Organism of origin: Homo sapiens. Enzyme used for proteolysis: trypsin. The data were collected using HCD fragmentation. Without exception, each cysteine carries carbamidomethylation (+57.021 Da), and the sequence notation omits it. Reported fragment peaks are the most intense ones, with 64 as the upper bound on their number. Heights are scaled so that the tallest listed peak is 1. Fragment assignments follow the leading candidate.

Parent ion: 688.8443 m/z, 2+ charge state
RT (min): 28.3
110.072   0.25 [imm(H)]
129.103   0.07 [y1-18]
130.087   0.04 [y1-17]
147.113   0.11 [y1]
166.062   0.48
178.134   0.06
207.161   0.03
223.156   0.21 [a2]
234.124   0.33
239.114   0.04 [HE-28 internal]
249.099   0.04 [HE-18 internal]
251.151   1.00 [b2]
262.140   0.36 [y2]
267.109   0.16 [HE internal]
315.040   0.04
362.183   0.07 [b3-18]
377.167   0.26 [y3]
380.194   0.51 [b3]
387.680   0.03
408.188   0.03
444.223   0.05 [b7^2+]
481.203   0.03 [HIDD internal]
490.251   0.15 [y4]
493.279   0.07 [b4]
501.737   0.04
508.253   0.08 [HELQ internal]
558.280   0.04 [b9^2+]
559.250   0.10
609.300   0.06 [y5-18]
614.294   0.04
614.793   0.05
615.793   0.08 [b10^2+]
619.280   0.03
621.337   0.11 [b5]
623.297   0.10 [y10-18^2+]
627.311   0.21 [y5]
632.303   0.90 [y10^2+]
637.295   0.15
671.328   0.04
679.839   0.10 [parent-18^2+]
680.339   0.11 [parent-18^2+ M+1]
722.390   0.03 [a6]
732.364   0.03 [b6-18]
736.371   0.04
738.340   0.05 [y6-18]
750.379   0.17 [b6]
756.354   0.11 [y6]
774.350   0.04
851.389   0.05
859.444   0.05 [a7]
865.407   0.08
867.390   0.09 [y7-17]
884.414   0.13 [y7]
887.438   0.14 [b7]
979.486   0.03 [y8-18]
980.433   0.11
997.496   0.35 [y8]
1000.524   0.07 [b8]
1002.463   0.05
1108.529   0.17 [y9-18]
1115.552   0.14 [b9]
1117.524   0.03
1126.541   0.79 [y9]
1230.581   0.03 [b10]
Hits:
#1 IHELQEHIDDK (0.99)
Formula: C59H93N17O21 | Calculated mass: 1375.6732 Da | Intensity explained: 80% | Protein's organism: Homo sapiens | Measured neutral mass: 1375.674 Da